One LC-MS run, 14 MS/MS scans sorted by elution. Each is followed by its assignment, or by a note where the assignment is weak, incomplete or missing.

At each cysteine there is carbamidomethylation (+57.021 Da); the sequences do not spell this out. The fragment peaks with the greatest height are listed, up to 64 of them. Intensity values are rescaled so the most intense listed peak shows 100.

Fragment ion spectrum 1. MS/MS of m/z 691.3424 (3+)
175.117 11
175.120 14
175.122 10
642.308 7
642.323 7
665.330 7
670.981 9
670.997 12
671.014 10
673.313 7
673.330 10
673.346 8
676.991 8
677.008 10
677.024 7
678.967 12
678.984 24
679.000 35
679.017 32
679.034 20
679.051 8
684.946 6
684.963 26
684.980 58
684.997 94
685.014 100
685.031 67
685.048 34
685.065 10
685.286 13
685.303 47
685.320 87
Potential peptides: not identified
Observed mass: 2071.005 Da

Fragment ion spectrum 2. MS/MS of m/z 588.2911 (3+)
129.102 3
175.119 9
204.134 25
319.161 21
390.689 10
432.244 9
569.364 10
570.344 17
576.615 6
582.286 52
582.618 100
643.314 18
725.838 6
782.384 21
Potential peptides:
  QALADRQAEHGENAPR (fairly high, 90%)
Mods: none | Monoisotopic mass: 1761.8507 Da | Precursor error: +0.5 ppm | Observed mass: 1761.851 Da | Stretches of unproven order: Q1-A2, A4-E9, G11-P15
Fragment assignments:
175.119 → y1
390.689 → y7++
582.286 → parent-H2O+++
582.618 → parent-NH3+++
643.314 → y6
725.838 → y13++
782.384 → y14++

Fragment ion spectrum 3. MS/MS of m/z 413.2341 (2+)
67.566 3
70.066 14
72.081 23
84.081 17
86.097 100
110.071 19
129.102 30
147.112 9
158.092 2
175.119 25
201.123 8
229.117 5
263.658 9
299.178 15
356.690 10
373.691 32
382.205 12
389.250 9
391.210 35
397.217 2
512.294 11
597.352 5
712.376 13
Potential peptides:
  IDAHTLR (fairly high, 90%)
Mods: none | Monoisotopic mass: 824.4505 Da | Precursor error: +3.9 ppm | Observed mass: 824.454 Da | Stretches of unproven order: T5-L6
Fragment assignments:
86.097 → immonium L/I
110.071 → immonium H
158.092 → y1-NH3
175.119 → y1
201.123 → a2
229.117 → b2
263.658 → y4++
299.178 → y5++
356.690 → y6++
389.250 → y3
597.352 → y5
712.376 → y6

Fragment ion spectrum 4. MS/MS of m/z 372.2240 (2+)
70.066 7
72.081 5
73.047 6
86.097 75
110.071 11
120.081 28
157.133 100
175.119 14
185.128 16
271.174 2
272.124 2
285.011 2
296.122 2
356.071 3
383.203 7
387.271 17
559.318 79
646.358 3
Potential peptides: unidentified
Observed mass: 742.433 Da

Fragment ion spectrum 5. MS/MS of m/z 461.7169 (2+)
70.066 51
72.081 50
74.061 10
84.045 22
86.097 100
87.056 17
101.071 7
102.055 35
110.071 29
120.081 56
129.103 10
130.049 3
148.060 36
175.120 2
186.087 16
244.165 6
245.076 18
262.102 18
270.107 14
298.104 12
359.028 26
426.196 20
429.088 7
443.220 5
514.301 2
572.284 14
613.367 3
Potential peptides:
  QGSLGFANE (medium, 80%)
Observed mass: 921.419 Da
Fragment assignments:
84.045 → immonium E-H2O
86.097 → immonium L/I
87.056 → immonium N
101.071 → a1
102.055 → immonium E
120.081 → immonium F
130.049 → y1-H2O
148.060 → y1
186.087 → b2
245.076 → y2-NH3
262.102 → y2
426.196 → b5-NH3
443.220 → b5
572.284 → b6-H2O

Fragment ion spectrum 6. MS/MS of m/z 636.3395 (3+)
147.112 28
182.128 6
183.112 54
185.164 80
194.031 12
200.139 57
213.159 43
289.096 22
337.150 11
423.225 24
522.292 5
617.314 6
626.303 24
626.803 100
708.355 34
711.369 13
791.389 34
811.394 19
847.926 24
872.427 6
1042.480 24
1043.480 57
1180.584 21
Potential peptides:
  IVICGAISQYNNKEAVK (fairly high, 90%)
Mods: only the fixed ones | Monoisotopic mass: 1905.9982 Da | Precursor error: -0.8 ppm | Observed mass: 1905.997 Da | Stretches of unproven order: I1-V2, G5-I7, S8-V16
Fragment assignments:
147.112 → y1
185.164 → a2
213.159 → b2
289.096 → CGA internal
711.369 → y13++
791.389 → y14++
847.926 → y15++
1180.584 → y10

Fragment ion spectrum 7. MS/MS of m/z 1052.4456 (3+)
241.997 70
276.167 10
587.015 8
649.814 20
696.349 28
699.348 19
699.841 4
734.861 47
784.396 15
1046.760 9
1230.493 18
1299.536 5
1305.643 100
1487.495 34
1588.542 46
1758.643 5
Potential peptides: unassigned
Observed mass: 3154.315 Da

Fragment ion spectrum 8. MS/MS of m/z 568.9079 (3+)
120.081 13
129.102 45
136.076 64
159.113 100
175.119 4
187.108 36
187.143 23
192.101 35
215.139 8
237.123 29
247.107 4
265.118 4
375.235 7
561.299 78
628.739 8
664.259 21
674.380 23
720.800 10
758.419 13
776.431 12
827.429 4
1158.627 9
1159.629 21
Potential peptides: not identified
Observed mass: 1703.702 Da

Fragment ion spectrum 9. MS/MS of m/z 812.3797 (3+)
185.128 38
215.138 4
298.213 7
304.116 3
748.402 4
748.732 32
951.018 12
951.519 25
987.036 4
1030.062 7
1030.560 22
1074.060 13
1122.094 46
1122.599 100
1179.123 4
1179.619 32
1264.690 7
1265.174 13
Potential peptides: no confident match
Observed mass: 2434.117 Da

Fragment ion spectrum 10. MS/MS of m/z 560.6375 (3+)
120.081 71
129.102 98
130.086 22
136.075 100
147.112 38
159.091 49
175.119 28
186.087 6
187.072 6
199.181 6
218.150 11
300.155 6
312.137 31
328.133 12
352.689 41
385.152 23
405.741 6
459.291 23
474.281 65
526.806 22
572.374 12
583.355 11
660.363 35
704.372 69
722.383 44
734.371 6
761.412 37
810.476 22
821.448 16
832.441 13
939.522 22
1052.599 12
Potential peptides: none found
Observed mass: 1678.891 Da

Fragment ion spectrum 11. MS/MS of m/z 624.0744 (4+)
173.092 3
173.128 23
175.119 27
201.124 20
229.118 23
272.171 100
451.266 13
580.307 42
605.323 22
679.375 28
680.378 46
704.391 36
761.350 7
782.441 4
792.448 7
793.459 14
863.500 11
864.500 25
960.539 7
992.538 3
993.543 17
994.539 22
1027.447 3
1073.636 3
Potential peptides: no confident match
Observed mass: 2492.268 Da

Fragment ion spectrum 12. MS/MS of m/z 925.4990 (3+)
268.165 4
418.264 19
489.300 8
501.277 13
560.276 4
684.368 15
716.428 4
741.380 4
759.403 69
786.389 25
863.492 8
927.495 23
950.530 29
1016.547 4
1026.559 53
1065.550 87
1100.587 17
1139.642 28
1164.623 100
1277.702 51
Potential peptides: unassigned
Observed mass: 2773.475 Da

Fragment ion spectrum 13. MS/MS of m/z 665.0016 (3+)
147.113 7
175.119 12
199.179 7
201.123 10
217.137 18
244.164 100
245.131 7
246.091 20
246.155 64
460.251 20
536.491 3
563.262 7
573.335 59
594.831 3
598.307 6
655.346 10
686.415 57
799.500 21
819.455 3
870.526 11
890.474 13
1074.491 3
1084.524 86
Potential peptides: none found
Observed mass: 1991.983 Da

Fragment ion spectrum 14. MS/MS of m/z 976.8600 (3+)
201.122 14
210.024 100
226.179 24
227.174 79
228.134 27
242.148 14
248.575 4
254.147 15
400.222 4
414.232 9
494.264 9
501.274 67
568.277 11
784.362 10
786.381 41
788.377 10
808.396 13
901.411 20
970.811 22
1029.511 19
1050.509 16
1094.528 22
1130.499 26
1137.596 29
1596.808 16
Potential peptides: unidentified
Observed mass: 2927.558 Da

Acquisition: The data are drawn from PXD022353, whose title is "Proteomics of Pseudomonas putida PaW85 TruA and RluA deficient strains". The sample under study is from Pseudomonas putida KT2440. The sample: strain: PaW85 (KT2440 isogenic); material: whole cells; genotype: wild type; medium: M9 glucose + casamino acids; time: mid-log phase. The peptides come from proteins digested with trypsin. Acquired on LTQ Orbitrap XL.